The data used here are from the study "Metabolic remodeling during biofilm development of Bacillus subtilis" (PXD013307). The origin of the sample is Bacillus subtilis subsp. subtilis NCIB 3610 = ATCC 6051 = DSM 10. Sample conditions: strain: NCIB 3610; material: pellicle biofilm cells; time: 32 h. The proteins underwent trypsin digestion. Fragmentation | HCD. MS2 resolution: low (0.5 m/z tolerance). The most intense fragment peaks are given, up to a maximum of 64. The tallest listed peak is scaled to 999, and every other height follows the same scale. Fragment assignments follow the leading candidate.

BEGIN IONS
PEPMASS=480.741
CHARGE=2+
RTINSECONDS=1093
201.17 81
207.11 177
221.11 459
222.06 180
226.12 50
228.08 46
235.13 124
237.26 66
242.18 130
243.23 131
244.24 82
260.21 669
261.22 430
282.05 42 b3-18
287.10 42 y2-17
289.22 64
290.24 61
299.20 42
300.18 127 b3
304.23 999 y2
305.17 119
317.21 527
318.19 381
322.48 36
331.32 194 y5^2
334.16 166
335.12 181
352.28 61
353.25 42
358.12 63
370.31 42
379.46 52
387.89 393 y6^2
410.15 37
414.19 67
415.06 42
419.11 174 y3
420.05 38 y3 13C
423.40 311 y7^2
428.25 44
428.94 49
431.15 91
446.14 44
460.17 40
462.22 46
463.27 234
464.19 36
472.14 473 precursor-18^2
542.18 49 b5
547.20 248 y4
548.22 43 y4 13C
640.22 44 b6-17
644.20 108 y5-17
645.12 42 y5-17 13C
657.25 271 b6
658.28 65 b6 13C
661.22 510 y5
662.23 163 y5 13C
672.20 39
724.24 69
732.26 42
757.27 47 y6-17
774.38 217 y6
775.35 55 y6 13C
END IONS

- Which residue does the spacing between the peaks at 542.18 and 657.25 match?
  Peak-to-peak difference 115.07; matches aspartate (D), residue mass 115.03.

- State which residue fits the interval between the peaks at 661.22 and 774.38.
  The gap comes to 113.16. The residue that fits is leucine or isoleucine (L/I), residue mass 113.08.

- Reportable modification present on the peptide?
  None.

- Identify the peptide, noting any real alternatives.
  DALNKDER
Estimated probability: 0.99
Alternatives: n/a